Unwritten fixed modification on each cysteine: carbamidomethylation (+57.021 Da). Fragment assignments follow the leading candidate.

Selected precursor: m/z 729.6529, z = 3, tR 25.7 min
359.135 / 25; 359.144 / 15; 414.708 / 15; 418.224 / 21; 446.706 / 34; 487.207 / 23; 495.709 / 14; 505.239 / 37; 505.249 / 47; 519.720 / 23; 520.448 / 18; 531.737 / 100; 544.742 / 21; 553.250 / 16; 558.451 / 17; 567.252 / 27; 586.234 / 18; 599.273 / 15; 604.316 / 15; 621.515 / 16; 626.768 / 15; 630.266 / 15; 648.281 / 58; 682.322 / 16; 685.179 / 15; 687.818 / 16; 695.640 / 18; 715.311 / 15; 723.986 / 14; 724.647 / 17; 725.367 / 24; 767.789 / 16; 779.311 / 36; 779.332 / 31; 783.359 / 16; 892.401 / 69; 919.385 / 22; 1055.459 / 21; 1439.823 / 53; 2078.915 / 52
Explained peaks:
- y7, 892.401
- b13 2+, 648.281
- y4, 505.239
- y6, 779.311
- y7 2+, 446.706
- internal-PM[+15.9949]N, 359.135
- b10-NH3 2+, 487.207
- y8-NH3 2+, 519.720
- b9, 919.385
- y8, 1055.459
- y7-CH4SO 2+, 414.708
- y10 2+, 599.273
- precursor-NH3 3+, 723.986
- b10 2+, 495.709
Best hit: YDKEGPGGDAAAYINCPM[+15.9949]NK
Probability correct: 90%
Calculated mass: 2185.9409 Da; Precursor mass error: -1.8 ppm; Intensity explained: 39%; Bond coverage: 6 of 19; Organism: Caulobacter vibrioides; Order taken from the database: Y1-D9, N15-C16, P17-K20

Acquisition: The sample was taken from Caulobacter vibrioides NA1000. Conditions of this sample: strain: NA1000; material: whole cells. The proteins were cleaved with trypsin. Acquisition instrument: timsTOF Pro.